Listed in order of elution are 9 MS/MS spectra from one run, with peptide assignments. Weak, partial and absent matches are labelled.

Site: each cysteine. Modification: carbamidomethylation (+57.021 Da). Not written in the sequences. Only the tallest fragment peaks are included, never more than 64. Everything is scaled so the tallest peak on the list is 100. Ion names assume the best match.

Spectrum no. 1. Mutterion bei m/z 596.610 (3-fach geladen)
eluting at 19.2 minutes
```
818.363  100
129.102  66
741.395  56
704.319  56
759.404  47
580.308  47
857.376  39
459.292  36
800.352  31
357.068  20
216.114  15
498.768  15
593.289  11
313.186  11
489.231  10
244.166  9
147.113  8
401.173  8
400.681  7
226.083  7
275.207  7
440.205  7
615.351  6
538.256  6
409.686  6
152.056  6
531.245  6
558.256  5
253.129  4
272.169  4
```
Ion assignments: 818.363: b8; 129.102: y1-H2O; 704.319: b7; 759.404: y8-H3PO4; 857.376: y8; 459.292: y4; 800.352: y7; 313.186: int(PSK); 489.231: b5; 147.113: y1; 401.173: b8-NH3++; 400.681: y7++; 275.207: y2; 615.351: y6-H3PO4; 538.256: b11++; 409.686: b8++; 558.256: b6-H2O
Putative peptide: KSTGDSQNLGSSS(+79.97)PSKK
Probability correct: 90%
Other candidates: KSTGDSQNLGSS(+79.97)SPSKK, probability 10%
The site of the modification is ambiguous.
PTMs: phosphorylation on S13 | Formula: C68H119N22O32P | Theoretical neutral mass: 1786.8098 Da | Backbone bonds with an ion: 9 of 16 | Stretches of unproven order: K1-D5, S6-Q7, S12-S13, P14-S15

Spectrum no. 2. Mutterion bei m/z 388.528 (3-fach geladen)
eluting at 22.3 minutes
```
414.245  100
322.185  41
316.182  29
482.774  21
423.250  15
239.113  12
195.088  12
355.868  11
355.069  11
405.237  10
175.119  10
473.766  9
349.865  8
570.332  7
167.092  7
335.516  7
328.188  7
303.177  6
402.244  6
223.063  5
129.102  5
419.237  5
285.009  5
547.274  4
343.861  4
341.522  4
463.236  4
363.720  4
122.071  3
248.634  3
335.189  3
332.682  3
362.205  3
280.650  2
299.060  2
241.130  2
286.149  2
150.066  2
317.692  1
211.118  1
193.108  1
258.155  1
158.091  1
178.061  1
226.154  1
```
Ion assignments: 414.245: y7-H3PO4++; 482.774: y8-H3PO4++; 239.113: b2; 355.868: p-H3PO4+++; 175.119: y1; 570.332: y5-H3PO4; 303.177: y2; 402.244: y3; 463.236: y7++; 363.720: y6-H3PO4++; 248.634: b4++; 332.682: b6-H3PO4++; 286.149: y2-NH3; 211.118: a2; 258.155: int(TR); 158.091: y1-NH3
Putative peptide: THTRVS(+79.97)VQR
Probability correct: 98%
Other candidates: none
PTMs: phosphorylation on S6 | Formula: C44H79N18O17P | Theoretical neutral mass: 1162.5608 Da | Backbone bonds with an ion: 5 of 8 | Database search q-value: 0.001 | Stretches of unproven order: T1-H2, T3-R4, V5-S6

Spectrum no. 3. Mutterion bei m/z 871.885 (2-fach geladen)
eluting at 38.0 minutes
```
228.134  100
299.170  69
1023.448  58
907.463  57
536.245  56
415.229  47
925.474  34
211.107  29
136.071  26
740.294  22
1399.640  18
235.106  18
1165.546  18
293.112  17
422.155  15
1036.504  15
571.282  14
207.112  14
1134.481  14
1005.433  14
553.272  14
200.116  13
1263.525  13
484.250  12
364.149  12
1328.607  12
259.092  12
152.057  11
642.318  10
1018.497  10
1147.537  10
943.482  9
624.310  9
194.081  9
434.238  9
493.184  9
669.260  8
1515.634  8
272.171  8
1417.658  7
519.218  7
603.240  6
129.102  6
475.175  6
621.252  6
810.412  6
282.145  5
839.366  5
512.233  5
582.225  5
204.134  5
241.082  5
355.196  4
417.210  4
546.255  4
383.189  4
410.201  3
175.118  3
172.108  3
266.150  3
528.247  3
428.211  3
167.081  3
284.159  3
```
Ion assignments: 228.134: b2; 299.170: b3; 1023.448: y10; 415.229: y4; 925.474: y10-H3PO4; 211.107: b2-NH3; 740.294: y7; 235.106: int(AY); 293.112: int(YE); 422.155: int(YEE); 571.282: y6-H3PO4; 207.112: int(AY-CO); 1134.481: y11-H2O; 1005.433: y10-H2O; 1263.525: y12-H2O; 484.250: y5-H3PO4; 364.149: int(AYE); 259.092: int(EE); 642.318: y7-H3PO4; 669.260: y6; 1515.634: y14; 1417.658: y14-H3PO4; 129.102: y1-H2O; 282.145: b3-NH3; 839.366: y8; 512.233: y10++; 582.225: y5; 204.134: y2; 241.082: int(EE-H2O); 355.196: int(PSVA); 266.150: int(PSV-H2O); 284.159: int(PSV)
Putative peptide: VQAYEEPSVASS(+79.97)PNGK
Probability correct: 99%
Other candidates: none
PTMs: phosphorylation on S12 | Formula: C71H112N19O30P | Theoretical neutral mass: 1741.7560 Da | Backbone bonds with an ion: 9 of 15 | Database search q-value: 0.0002 | Stretches of unproven order: V1-Q2, Y4-E6, P7-S8, P13-N14, G15-K16

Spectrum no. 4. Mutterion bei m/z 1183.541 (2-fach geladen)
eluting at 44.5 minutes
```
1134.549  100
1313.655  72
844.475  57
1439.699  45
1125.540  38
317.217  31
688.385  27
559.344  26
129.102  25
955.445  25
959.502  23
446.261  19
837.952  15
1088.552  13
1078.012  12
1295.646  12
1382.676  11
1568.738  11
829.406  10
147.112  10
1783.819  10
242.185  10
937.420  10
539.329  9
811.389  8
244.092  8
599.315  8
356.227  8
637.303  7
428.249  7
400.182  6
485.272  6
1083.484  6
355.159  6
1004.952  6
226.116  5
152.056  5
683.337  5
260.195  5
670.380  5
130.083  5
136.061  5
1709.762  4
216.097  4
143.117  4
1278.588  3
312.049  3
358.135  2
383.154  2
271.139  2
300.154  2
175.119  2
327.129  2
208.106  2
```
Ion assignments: 1134.549: p-H3PO4++; 1313.655: y12; 844.475: y8; 1439.699: y14-H3PO4; 317.217: y3; 688.385: y6; 559.344: y5; 129.102: y1-H2O; 955.445: b9-H3PO4; 959.502: y9; 446.261: y4; 1088.552: y10; 1078.012: y20-H3PO4++; 1295.646: y12-H2O; 1382.676: y13-H3PO4; 1568.738: y15-H3PO4; 829.406: b7; 147.112: y1; 1783.819: y17-H3PO4; 242.185: b2; 811.389: b7-H2O; 244.092: int(NE); 599.315: b5; 356.227: b3; 428.249: y4-H2O; 485.272: b4; 355.159: int(PQE); 1004.952: b19-H3PO4++; 226.116: int(PQ); 683.337: b6-NH3; 260.195: y2; 670.380: y6-H2O; 1709.762: b16-H3PO4; 216.097: int(NT); 358.135: int(NEN); 300.154: int(LEG)
Putative peptide: IKNENTEGS(+79.97)PQEDGVELEGLK
Probability correct: 99%
Other candidates: none
PTMs: phosphorylation on S9 | Formula: C95H157N26O42P | Theoretical neutral mass: 2365.0686 Da | Backbone bonds with an ion: 15 of 20 | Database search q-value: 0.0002 | Stretches of unproven order: I1-K2, T6-E7, G8-S9, P10-Q11, G14-V15

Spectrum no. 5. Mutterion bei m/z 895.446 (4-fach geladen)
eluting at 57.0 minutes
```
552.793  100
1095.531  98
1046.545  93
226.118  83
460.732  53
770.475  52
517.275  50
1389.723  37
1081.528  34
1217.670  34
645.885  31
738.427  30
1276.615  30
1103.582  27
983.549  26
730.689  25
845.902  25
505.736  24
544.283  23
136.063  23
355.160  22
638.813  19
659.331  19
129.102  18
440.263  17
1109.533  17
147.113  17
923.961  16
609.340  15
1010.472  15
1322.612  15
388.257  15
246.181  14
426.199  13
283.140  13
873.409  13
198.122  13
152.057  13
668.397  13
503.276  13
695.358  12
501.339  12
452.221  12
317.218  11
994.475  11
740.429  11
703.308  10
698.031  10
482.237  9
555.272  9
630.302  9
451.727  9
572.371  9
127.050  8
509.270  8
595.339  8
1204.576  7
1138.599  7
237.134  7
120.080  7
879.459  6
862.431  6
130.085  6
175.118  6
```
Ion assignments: 1095.531: y21++; 1046.545: y21-H3PO4++; 226.118: int(PQ); 460.732: y9-NH3++; 770.475: y8; 1081.528: y11; 1276.615: b12; 983.549: y11-H3PO4; 730.689: y21+++; 355.160: int(PQE); 638.813: b12++; 659.331: y13++; 129.102: y1-H2O; 147.113: y1; 388.257: y4; 246.181: y2; 426.199: int(PQEA); 198.122: int(PQ-CO); 695.358: b13++; 501.339: y5; 317.218: y3; 703.308: int(PQEAYN); 482.237: int(PQQQ); 630.302: b12-NH3++; 572.371: y6; 1138.599: y23-H3PO4++; 237.134: int(VH); 862.431: b24+++; 130.085: y1-NH3
Putative peptide: GDPQQQSITHIAIPQEAYNAVHVSGS(+79.97)PTALAAVK
Probability correct: 65%
Other candidates: GDPQQQSITHIAIPQEAYNAVHVS(+79.97)GSPTALAAVK, probability 25%
The site of the modification is ambiguous.

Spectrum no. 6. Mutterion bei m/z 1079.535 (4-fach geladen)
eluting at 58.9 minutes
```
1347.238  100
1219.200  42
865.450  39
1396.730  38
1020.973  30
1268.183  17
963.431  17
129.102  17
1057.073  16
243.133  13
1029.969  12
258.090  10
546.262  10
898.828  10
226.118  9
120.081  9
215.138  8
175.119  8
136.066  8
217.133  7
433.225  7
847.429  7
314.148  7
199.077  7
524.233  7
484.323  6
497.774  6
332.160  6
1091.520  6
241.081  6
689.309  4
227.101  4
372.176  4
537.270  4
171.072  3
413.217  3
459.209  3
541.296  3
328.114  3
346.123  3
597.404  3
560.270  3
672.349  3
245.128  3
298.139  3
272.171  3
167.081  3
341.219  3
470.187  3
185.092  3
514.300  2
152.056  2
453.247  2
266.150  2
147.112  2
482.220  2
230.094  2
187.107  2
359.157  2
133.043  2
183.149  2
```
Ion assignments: 1219.200: y23-H3PO4++; 865.450: y8-H3PO4; 1396.730: y25++; 1268.183: y23++; 963.431: y8; 129.102: y1-H2O; 243.133: b2; 546.262: y9++; 120.081: immonium F; 215.138: a2; 433.225: y8-H3PO4++; 314.148: int(SPF-H2O); 332.160: int(SPF); 1091.520: y9; 689.309: int(PFSVEE); 372.176: b3; 459.209: b4; 328.114: int(EES-H2O); 346.123: int(EES); 560.270: int(PFSVE); 147.112: y1; 482.220: y8++; 133.043: immonium C(cam)
Putative peptide: IEESPFSVEESSTTPCPLLTGGRPLPTLEVKPPDRPS(+79.97)SK
Probability correct: 30%
Other candidates: IEESPFSVEESSTTPCPLLTGGRPLPTLEVKPPDRPSS(+79.97)K, probability 25%
The site of the modification is ambiguous.

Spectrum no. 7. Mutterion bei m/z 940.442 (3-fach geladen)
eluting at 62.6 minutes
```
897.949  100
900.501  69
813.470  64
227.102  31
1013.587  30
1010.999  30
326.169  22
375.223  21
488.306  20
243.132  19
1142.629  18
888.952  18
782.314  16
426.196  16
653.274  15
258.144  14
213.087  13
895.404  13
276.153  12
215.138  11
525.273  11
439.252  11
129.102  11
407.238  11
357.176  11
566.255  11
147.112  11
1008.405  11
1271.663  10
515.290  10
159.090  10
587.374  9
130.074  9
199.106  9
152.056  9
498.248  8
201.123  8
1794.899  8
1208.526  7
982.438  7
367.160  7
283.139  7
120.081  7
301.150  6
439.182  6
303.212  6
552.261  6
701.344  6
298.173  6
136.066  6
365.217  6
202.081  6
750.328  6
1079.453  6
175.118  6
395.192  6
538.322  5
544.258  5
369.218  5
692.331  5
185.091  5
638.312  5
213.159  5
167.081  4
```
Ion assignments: 897.949: y16-H3PO4++; 900.501: y8; 813.470: y7; 227.102: int(PE); 1013.587: y9; 1010.999: y18-H3PO4++; 326.169: int(PDI); 375.223: y3; 488.306: y4; 243.132: b2; 1142.629: y10; 426.196: b4-H2O; 258.144: y2-H2O; 213.087: int(PD); 276.153: y2; 215.138: a2; 439.252: int(PEVI); 129.102: y1-H2O; 407.238: y7++; 357.176: b3; 147.112: y1; 1271.663: y11; 587.374: y5; 199.106: int(PE-CO); 201.123: int(LS); 1794.899: y16-H3PO4; 283.139: int(NSV-H2O); 301.150: int(NSV); 439.182: int(PEPD); 552.261: int(PEPDI); 701.344: b7; 298.173: int(LSP); 202.081: int(NS); 395.192: int(APEP); 538.322: int(PEVIV); 185.091: int(SP); 213.159: int(VI); 167.081: int(SP-H2O)
Putative peptide: LENSVSAPEPDIS(+79.97)EEELSPEVIVEK
Probability correct: 99%
Other candidates: none
PTMs: phosphorylation on S13 | Formula: C118H192N27O50P | Theoretical neutral mass: 2818.3049 Da | Backbone bonds with an ion: 13 of 24 | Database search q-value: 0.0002 | Stretches of unproven order: L1-E2, S4-A7, P8-E14, P19-E20

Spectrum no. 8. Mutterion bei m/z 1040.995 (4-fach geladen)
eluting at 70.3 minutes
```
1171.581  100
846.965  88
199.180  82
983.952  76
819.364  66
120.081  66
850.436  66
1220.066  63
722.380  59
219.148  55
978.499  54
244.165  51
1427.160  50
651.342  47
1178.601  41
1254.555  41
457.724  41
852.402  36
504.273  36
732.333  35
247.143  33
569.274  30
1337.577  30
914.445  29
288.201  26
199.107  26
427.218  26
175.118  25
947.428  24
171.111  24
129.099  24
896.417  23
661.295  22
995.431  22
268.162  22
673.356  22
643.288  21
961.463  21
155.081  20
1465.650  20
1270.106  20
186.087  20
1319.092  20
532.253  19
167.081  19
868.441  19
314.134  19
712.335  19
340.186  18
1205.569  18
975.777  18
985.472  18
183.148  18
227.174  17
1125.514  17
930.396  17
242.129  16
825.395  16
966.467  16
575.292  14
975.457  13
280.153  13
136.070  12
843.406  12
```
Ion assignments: 120.081: immonium F; 850.436: y7; 722.380: y6; 219.148: a2; 978.499: y8; 651.342: y5; 1178.601: y10; 504.273: y4; 247.143: b2; 288.201: y2; 427.218: int(PSEI); 175.118: y1; 673.356: b6; 643.288: int(PSEITD); 961.463: y8-NH3; 1465.650: y27++; 314.134: int(PSE)
Putative peptide: VFPSEITDTVAASTAQS(+79.97)PGM(+15.99)NLSHSASSLSLQQAFSELR
Probability correct: 40%
Other candidates: VFPSEITDTVAAS(+79.97)TAQSPGM(+15.99)NLSHSASSLSLQQAFSELR, probability 10%; VFPSEITDT(+79.97)VAASTAQSPGM(+15.99)NLSHSASSLSLQQAFSELR, probability 10%; VFPSEITDTVAASTAQSPGM(+15.99)NLSHSAS(+79.97)SLSLQQAFSELR, probability 5%
The site of the modification is ambiguous.

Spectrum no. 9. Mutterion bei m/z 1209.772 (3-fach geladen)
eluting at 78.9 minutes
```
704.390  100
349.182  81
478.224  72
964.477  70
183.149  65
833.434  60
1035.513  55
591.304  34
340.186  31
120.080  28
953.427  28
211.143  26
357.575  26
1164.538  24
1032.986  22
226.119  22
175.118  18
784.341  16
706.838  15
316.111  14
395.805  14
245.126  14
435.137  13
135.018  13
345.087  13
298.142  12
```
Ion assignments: 704.390: y6; 349.182: y3; 478.224: y4; 964.477: y8; 183.149: int(PI-CO); 833.434: y7; 1035.513: y9; 591.304: y5; 340.186: int(PIE); 120.080: immonium F; 953.427: y17-H3PO4++; 211.143: int(PI); 1164.538: y10; 175.118: y1; 316.111: int(DEA); 245.126: y2-NH3
Putative peptide: DDNMNTS(+79.97)EDEDMFPIEMS(+79.97)SDEAMELLESSR
Probability correct: 30%
Other candidates: DDNMNTS(+79.97)EDEDMFPIEMSS(+79.97)DEAMELLESSR, probability 25%; DDNMNT(+79.97)SEDEDMFPIEMS(+79.97)SDEAMELLESSR, probability 15%; DDNMNT(+79.97)SEDEDMFPIEMSS(+79.97)DEAMELLESSR, probability 15%
The site of the modification is ambiguous.

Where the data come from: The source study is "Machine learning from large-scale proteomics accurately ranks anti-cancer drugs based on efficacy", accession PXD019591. The biological material was derived from Homo sapiens. Sample conditions: material: cancer cell line. enzyme=trypsin. Analysis was carried out on Q Exactive Plus.